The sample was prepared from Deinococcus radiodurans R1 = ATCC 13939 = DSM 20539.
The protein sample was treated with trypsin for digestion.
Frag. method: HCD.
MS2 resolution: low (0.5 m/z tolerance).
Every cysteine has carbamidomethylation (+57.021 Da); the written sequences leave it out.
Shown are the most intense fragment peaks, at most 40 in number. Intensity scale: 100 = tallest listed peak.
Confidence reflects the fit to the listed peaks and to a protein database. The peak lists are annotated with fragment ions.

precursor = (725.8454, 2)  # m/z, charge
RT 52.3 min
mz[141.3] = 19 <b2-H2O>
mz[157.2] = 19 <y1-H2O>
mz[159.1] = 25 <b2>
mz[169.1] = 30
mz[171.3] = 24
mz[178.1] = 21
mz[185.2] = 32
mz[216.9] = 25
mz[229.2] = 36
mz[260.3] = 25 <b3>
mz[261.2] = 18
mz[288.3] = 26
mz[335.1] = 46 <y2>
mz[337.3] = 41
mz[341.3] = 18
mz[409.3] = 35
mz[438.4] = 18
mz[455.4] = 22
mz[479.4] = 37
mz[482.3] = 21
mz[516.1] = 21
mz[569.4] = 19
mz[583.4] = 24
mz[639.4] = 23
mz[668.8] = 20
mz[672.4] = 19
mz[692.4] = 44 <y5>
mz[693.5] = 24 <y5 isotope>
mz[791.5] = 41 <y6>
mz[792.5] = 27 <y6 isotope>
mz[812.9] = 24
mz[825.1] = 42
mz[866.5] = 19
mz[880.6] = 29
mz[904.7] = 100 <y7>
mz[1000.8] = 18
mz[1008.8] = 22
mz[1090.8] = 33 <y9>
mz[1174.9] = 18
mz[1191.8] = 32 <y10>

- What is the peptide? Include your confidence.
  ASTTGEIVLEDCR
Confidence in the match: 0.99

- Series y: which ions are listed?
  y2, y5, y6, y7, y9 and y10.

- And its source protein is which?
  glutaryl-CoA dehydrogenase (ETF) (DR_A0337, Q9RYH6), residues 209 to 221.

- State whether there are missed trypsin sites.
  Zero missed sites.